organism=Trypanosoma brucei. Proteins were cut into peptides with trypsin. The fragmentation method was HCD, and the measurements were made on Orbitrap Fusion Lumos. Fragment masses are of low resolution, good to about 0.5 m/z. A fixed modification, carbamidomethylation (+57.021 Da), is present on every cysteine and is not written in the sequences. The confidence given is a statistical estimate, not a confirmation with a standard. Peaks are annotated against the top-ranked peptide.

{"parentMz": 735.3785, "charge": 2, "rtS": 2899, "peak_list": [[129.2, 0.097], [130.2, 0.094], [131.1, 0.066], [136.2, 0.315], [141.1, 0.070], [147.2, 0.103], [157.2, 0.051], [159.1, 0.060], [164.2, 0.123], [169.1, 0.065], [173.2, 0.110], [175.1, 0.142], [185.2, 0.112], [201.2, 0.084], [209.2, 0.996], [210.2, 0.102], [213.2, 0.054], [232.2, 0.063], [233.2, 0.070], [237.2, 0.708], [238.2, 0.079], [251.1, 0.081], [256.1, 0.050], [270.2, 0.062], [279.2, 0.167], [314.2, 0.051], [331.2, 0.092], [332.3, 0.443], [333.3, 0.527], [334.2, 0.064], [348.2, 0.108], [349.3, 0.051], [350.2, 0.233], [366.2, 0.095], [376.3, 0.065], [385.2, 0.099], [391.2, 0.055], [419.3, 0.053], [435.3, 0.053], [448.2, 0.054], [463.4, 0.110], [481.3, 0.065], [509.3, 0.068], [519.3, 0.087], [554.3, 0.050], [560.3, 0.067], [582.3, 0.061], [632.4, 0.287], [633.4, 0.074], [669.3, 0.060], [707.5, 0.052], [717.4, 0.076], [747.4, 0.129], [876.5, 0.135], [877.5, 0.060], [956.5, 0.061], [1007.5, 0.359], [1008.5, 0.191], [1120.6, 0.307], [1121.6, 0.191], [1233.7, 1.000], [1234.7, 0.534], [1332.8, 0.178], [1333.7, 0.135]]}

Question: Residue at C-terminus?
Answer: Arginine, written R.

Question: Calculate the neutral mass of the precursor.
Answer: From (m/z − 1.00728) × 2 we get 1468.742 Da.

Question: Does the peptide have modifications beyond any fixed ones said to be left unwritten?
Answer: No reportable modification.

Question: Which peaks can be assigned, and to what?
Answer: 1233.7 = y11 | 209.2 = a2 | 237.2 = b2 | 1234.7 = y11 isotope | 333.3 = y3 | 332.3 = b3-H2O | 1007.5 = y9 | 1120.6 = y10 | 632.4 = y6 | 350.2 = b3 | 1121.6 = y10 isotope | 1008.5 = y9 isotope | 1332.8 = y12 | 175.1 = y1 | 876.5 = y8 | 1333.7 = y12 isotope | 747.4 = y7 | 463.4 = b4 | 519.3 = y5 | 633.4 = y6 isotope | 232.2 = y2 | 877.5 = y8 isotope | 448.2 = y4 | 435.3 = a4 | 157.2 = y1-H2O

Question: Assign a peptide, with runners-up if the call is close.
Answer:
1) HVLIMEDIADTGR, secure